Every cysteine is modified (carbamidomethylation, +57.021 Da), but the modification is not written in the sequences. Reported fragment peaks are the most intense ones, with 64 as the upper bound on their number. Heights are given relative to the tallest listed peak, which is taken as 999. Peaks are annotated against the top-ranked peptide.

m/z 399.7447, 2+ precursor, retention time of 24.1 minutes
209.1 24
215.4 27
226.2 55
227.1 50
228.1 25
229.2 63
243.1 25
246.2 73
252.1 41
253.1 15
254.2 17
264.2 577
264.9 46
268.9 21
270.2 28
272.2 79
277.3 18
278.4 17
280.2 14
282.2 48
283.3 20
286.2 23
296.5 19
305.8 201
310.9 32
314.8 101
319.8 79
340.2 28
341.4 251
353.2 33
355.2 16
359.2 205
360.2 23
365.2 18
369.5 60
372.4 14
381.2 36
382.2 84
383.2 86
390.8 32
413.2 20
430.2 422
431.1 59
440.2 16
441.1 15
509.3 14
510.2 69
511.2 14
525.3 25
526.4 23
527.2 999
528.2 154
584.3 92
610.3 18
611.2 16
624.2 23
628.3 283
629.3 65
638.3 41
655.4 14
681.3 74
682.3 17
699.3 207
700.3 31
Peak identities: 229.2 [y2-NH3]; 246.2 [y2]; 264.2 [y5²⁺]; 272.2 [b3]; 305.8 [y6-H2O²⁺]; 314.8 [y6²⁺]; 359.2 [y3]; 360.2 [y3 isotope]; 430.2 [y4]; 431.1 [y4 isotope]; 510.2 [y5-NH3]; 511.2 [y5-NH3 isotope]; 527.2 [y5]; 528.2 [y5 isotope]; 628.3 [y6]; 629.3 [y6 isotope]; 681.3 [y7-H2O]; 682.3 [y7-H2O isotope]; 699.3 [y7]; 700.3 [y7 isotope]
Putative peptide: VATPAIAR (confident)
Modified residues: none
Error: -1.4 ppm
Intensity explained: 70%
Bonds covered: 6 of 7
Protein match: Orotidine 5'-phosphate decarboxylase (pyrF, P25971)
Location: 197-204
Organism: Bacillus subtilis
Order not fixed by the main ion series: A7-R8

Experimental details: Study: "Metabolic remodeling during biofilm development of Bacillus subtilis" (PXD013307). Sample source (organism): Bacillus subtilis subsp. subtilis NCIB 3610 = ATCC 6051 = DSM 10. Sample conditions: strain: NCIB 3610; material: pellicle biofilm cells; time: 28 h. Protease used: trypsin. Frag. method: HCD. Fragment tolerance: 0.5 m/z.